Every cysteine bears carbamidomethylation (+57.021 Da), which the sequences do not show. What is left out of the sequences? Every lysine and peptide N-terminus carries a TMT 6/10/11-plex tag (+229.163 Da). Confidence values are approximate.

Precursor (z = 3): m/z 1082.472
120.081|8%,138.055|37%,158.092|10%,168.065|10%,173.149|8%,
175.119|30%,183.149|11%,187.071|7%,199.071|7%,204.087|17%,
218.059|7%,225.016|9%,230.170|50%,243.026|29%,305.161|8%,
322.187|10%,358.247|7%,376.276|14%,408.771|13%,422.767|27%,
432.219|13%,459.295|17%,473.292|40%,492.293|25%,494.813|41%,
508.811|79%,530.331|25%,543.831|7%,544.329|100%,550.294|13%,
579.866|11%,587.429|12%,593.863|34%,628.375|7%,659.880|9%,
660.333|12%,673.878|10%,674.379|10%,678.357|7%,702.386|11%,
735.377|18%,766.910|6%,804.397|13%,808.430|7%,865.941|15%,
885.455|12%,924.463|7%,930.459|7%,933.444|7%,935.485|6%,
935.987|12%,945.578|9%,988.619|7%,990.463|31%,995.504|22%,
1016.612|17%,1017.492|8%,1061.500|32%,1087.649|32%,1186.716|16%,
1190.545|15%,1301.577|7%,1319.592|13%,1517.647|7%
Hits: {"KQETAAVCGET[Phospho]DEEAGES[Phospho]GGEGIFR": "almost certain"}
Modifications: phosphorylation on T11 and phosphorylation on S18
Formula: C122[13C]8H209N33[15N]2O55P2S
Matched intensity: 65%
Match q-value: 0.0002
Taxon: Homo sapiens
Observed mass: 3244.394 Da
Order not fixed by the main ion series: T11-S18, G20-E21, G22-I23
Peak identities:
- 120.08: F immonium
- 158.09: y1-NH3
- 175.12: y1
- 187.07: int. GE
- 218.06: int. CG
- 230.17: intact tag
- 305.16: y2-NH3
- 322.19: y2
- 358.25: b2^2
- 422.77: b3^2
- 473.29: b4^2
- 492.29: y4
- 508.81: b5^2
- 544.33: b6^2
- 587.43: b1
- 593.86: b7^2
- 673.88: b8^2
- 674.38: b8^2 iso1
- 678.36: y6
- 702.39: b9^2
- 735.38: y7
- 766.91: b10^2
- 804.40: y8-H3PO4
- 808.43: b11-H3PO4^2
- 865.94: b12-H3PO4^2
- 930.46: b13-H3PO4^2
- 933.44: y9-H3PO4
- 945.58: b4
- 988.62: a5
- 990.46: y10-H3PO4
- 1016.61: b5
- 1061.50: y11-H3PO4
- 1087.65: b6
- 1186.72: b7
- 1190.55: y12-H3PO4
- 1319.59: y13-H3PO4

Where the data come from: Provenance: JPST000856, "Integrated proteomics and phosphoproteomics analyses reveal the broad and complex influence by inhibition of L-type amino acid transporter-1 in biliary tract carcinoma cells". Sampled organism(s): Homo sapiens. Conditions of this sample: strain: HuCCT1; material: biliary tract cancer cells; extract: IMAC phosphopeptide enrichment. Proteins were cut into peptides with trypsin. Which instrument? Q Exactive.